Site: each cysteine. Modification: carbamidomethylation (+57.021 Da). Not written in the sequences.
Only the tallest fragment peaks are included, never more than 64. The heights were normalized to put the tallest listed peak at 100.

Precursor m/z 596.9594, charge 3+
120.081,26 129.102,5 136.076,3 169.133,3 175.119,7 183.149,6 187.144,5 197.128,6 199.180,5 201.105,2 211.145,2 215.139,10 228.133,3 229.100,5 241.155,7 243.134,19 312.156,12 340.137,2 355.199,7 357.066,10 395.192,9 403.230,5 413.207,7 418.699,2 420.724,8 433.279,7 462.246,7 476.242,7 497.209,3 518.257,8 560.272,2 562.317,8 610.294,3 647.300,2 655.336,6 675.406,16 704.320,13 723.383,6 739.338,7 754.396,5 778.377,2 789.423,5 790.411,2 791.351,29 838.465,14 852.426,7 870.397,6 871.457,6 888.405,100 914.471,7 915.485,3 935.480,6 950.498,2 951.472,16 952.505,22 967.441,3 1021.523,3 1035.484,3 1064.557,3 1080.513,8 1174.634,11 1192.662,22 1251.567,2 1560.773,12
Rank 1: LEVPVDTFPSGEDVER (confidence 99%)
Modifications: none
Formula: C78H121N19O29
Calculated monoisotopic mass: 1787.8578 Da
Error: -0.8 ppm
Explained intensity: 44%
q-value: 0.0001
Neutral mass: 1787.856 Da
Peak assignments:
m/z 888.41: y8
m/z 791.35: y7
m/z 120.08: imm F
m/z 243.13: b2
m/z 704.32: y6
m/z 312.16: internal PVD
m/z 215.14: a2
m/z 518.26: y4
m/z 175.12: y1
m/z 197.13: internal VP
m/z 870.40: y8-H2O
m/z 403.23: y3
m/z 754.40: b7
m/z 169.13: internal VP-CO
m/z 647.30: y5
m/z 560.27: internal PVDTF

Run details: Organisms in this study: Spodoptera frugiperda and Trichoplusia ni. Recorded for this sample: strain: High Five; material: cells; extract: tryptic peptides, high pH reversed-phase prefractionated; method: MaxQuant Andromeda peak list, HCD FTMS. The protease here was trypsin. Fragment m/z values are singly charged equivalents where a charge could be assigned, and as recorded otherwise.